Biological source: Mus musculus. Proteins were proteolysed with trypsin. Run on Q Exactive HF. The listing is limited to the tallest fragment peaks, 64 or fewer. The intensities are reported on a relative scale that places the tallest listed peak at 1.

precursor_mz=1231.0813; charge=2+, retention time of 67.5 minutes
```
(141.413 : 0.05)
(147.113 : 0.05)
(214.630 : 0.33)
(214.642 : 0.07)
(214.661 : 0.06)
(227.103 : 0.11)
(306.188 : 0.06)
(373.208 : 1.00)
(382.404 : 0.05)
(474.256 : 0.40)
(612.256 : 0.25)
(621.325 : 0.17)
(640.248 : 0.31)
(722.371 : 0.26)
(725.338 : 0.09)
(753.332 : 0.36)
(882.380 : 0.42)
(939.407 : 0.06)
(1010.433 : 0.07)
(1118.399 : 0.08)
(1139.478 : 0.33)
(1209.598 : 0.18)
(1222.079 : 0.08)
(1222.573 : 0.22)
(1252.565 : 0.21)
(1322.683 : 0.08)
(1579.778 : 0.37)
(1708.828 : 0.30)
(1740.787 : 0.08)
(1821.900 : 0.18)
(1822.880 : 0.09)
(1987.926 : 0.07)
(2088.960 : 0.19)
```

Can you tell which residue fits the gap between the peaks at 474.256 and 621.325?
Taking the difference yields 147.069, in agreement with phenylalanine (F), residue mass 147.068.

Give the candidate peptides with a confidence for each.
DLC[Carbamidomethyl]GGHLEGAEIGSTEITFTPEK (99%)

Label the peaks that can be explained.
147.113: y1, 227.103: internal PE, 373.208: y3, 474.256: y4, 612.256: a6, 621.325: y5, 640.248: b6, 722.371: y6, 725.338: a7, 753.332: b7, 882.380: b8, 939.407: b9, 1010.433: b10, 1139.478: b11, 1209.598: y11, 1222.079: parent-H2O++, 1222.573: parent-NH3++, 1252.565: b12, 1322.683: y12, 1579.778: y15, 1708.828: y16, 1821.900: y17, 1987.926: b19, 2088.960: b20

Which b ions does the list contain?
b6, b7, b8, b9, b10, b11, b12, b19 and b20.

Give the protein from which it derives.
RNA 3'-terminal phosphate cyclase (RtcA, Q9D7H3), residues 61 to 83.

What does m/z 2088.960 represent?
You are looking at b20 at m/z 2088.960, which corresponds to the first 20 residues (DLCGGHLEGAEIGSTEITFT), charge 1+.